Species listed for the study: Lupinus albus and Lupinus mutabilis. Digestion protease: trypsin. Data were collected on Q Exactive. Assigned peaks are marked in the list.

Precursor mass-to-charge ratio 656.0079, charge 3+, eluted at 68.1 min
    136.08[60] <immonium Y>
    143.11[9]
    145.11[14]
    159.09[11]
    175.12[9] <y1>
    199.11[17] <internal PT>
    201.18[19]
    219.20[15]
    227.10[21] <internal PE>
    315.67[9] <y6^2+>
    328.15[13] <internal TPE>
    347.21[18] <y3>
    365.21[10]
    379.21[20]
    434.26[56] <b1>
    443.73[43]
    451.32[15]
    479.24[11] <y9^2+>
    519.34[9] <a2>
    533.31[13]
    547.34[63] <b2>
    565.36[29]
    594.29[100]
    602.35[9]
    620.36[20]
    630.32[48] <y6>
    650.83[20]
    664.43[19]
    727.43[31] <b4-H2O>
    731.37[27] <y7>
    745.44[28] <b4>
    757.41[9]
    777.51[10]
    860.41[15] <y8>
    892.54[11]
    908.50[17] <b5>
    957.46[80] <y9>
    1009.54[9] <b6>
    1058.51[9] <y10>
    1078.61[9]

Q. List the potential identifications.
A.
1. [iTRAQ8plex]-ELPTYTPETPADATR (prob. 99%)
Likely interfering peptide: [iTRAQ8plex]-EVSHEWDLVNK[iTRAQ8plex]/3 at m/z 655.36, with y1 451.32, y2 565.36, b3 620.36, y3 664.43, b4 757.41, y4 777.51, y5 892.54